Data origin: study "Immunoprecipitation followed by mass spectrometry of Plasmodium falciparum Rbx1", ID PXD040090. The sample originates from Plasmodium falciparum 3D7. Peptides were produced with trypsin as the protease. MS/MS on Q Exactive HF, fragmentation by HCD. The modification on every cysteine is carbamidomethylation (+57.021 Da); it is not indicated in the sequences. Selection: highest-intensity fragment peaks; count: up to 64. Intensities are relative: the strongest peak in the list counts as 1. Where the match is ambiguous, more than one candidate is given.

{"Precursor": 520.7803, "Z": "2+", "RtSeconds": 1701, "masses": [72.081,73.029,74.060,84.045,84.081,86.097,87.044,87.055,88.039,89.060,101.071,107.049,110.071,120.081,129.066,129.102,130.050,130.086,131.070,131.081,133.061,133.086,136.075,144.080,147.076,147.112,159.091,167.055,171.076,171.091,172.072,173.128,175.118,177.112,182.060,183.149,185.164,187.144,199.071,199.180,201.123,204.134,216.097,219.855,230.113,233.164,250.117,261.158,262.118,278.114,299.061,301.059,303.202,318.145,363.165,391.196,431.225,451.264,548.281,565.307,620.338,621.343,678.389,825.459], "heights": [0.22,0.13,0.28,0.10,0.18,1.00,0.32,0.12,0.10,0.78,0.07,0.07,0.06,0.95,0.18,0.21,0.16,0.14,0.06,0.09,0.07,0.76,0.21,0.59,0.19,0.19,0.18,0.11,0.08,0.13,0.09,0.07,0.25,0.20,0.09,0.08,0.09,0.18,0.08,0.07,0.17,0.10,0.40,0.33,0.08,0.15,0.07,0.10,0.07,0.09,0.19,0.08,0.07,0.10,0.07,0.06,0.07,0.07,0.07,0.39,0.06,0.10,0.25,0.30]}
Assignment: TNFINYIR
Match probability: 99%
Chemical formula: C48H73N13O13 | Error: +0.9 ppm | Intensity explained: 36% | Taxon: Plasmodium falciparum
Fragment annotation: 74.060 [a1+]; 86.097 [imm L/I]; 87.055 [imm N]; 120.081 [imm F]; 136.075 [imm Y]; 175.118 [y1+]; 199.071 [b2-NH3+]; 216.097 [b2+]; 363.165 [b3+]; 391.196 [int(INY)]; 451.264 [y3+]; 548.281 [y4-NH3+]; 565.307 [y4+]; 678.389 [y5+]; 825.459 [y6+]